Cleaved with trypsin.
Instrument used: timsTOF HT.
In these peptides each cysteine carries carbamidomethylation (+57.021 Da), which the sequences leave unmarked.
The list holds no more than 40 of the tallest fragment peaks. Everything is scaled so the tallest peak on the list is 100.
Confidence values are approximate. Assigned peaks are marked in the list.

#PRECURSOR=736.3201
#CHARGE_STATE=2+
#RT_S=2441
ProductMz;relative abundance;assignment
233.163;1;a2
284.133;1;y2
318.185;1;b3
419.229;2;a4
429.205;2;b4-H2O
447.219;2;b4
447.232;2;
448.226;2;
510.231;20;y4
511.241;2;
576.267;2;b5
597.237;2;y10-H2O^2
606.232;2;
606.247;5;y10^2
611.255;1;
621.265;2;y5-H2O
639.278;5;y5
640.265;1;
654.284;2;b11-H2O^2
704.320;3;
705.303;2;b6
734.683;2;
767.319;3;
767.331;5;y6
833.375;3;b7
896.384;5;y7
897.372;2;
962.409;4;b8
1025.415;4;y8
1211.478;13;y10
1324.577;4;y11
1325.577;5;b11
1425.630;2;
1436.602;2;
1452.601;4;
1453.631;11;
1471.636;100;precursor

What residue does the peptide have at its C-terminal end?
Glutamine, Q.

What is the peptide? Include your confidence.
FLGEEEQEPEHQ (almost certain)

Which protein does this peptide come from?
Virion protein (A0A6M4B745, Pseudomonas phage), residues 234 to 245.

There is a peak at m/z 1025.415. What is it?
The ion y8 gives the peak at m/z 1025.415; it corresponds to the last 8 residues (EEQEPEHQ), charge 1+.

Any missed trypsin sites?
Count: 0.